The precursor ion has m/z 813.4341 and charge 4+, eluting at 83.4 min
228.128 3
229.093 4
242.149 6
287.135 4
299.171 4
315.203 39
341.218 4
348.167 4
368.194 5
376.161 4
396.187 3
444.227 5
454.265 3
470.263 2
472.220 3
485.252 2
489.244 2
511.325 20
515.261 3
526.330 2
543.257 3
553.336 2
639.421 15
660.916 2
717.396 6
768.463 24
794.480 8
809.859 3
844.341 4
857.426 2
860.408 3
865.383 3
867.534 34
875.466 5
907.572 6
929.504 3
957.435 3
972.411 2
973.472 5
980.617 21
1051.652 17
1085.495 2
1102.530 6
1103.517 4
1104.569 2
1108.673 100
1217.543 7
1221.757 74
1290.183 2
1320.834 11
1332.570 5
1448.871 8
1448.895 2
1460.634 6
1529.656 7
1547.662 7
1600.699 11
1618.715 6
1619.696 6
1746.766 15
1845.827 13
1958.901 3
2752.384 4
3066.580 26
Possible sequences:
1) AIGGNFLFSHLEDDQSAQVLGALVEKPVPAK (fairly high)
Monoisotopic mass: 3249.7034 Da
Intensity explained: 69%
Bond coverage: 14 of 30
Protein match: cAMP-dependent protein kinase regulatory subunit (SMACR_03233, A0A8S9A2G6)
Organism: Sordaria macrospora
Order not fixed by the main ion series: A1-I2, N5-A17, P27-V28, P29-K31
Explained peaks:
228.128 3 ?
229.093 4 GGN internal
242.149 6 b3
287.135 4 QSA internal
299.171 4 b4
315.203 39 y3
341.218 4 QVL internal
348.167 4 ?
368.194 5 ?
376.161 4 GGNF internal
396.187 3 b5-NH3
444.227 5 ?
454.265 3 VEKP internal
470.263 2 ?
472.220 3 ?
485.252 2 LFSH internal
489.244 2 ?
511.325 20 y5
515.261 3 ?
526.330 2 y10^2
543.257 3 b6-NH3
553.336 2 ?
639.421 15 y6
660.916 2 y13^2
717.396 6 ?
768.463 24 y7
794.480 8 ?
809.859 3 ?
844.341 4 ?
857.426 2 ?
860.408 3 ?
865.383 3 ?
867.534 34 y8
875.466 5 ?
907.572 6 ?
929.504 3 ?
957.435 3 b18-NH3^2
972.411 2 ?
973.472 5 ?
980.617 21 y9
1051.652 17 y10
1085.495 2 ?
1102.530 6 ?
1103.517 4 ?
1104.569 2 ?
1108.673 100 y11
1217.543 7 ?
1221.757 74 y12
1290.183 2 ?
1320.834 11 y13
1332.570 5 ?
1448.871 8 ?
1448.895 2 y14
1460.634 6 ?
1529.656 7 ?
1547.662 7 ?
1600.699 11 ?
1618.715 6 ?
1619.696 6 ?
1746.766 15 ?
1845.827 13 ?
1958.901 3 ?
2752.384 4 ?
3066.580 26 y29

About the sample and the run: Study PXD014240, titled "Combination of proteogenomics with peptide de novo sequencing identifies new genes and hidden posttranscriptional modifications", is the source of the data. The sample was taken from Sordaria macrospora. Proteins were digested with trypsin.